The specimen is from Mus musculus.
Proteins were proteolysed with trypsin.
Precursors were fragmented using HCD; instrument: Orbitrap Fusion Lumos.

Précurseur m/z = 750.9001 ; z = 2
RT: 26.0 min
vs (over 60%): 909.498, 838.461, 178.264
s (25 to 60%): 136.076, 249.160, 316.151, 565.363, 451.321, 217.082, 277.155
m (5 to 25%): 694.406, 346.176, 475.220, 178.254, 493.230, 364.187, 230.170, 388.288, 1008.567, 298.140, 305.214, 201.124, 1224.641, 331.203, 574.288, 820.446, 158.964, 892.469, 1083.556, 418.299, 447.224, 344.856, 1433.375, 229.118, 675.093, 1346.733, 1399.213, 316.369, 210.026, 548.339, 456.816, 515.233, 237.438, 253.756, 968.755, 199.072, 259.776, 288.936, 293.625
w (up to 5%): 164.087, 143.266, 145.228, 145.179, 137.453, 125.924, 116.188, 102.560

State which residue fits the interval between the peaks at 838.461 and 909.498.
Gap of 71.037 observed, consistent with residue mass 71.037 for alanine (A).

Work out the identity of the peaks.
451.321 [y1 +K(+304.21)] | 565.363 [y2 +N] | 694.406 [y3 +E] | 838.461 [y5 +SG] | 909.498 [y6 +A] | 1008.567 [y7 +V] | 1224.641 [y9 +SE] | 277.155 [b2 +YL] | 364.187 [b3 +S] | 493.230 [b4 +E] | 548.339 [y2-NH3] | 820.446 [y5-H2O] | 892.469 [y6-NH3] | 346.176 [b3-H2O] | 475.220 [b4-H2O] | 574.288 [b5-H2O] | 249.160 [a2] | 199.072 [internal SE-H2O] | 201.124 [internal LS] | 217.082 [internal SE] | 229.118 [internal EV] | 298.140 [internal SEV-H2O] | 316.151 [internal SEV] | 136.076 [Y immonium] | 305.214 [intact tag]

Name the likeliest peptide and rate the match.
YLSEVASGENK(+304.21) (very high, 99%)

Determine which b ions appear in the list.
b2, b3 and b4.

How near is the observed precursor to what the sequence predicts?
Error in ppm: +4.3 (calculated m/z 750.8969).